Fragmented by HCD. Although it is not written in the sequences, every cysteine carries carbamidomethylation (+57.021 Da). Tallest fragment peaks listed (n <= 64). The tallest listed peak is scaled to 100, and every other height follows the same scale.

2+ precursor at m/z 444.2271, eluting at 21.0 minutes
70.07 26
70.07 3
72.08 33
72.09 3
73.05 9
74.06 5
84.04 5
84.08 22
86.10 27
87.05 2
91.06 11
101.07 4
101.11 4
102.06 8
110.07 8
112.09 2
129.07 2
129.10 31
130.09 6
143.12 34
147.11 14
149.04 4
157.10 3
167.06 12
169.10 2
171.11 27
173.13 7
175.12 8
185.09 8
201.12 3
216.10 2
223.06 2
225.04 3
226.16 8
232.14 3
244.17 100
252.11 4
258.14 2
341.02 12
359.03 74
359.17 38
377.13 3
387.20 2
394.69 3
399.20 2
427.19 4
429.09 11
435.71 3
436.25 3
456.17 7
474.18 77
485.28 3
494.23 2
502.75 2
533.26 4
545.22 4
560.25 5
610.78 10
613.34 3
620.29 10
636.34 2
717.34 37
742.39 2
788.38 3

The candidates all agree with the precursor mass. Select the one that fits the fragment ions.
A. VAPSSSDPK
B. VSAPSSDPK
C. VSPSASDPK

A; VAPSSSDPK. Matched b and y ions: 9 for A, 6 for B and 4 for C.

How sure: 0.99
Fragment assignments: 70.07 immonium P | 72.08 immonium V | 84.08 immonium K-NH3 | 101.11 immonium K | 129.10 y1-H2O | 130.09 y1-NH3 | 143.12 a2 | 147.11 y1 | 157.10 PS-CO internal | 169.10 AP internal | 171.11 b2 | 185.09 PS internal | 226.16 y2-H2O | 244.17 y2 | 359.17 y7²⁺ | 377.13 SSSD internal | 394.69 y8²⁺ | 474.18 PSSSD internal | 533.26 y5 | 620.29 y6 | 717.34 y7 | 788.38 y8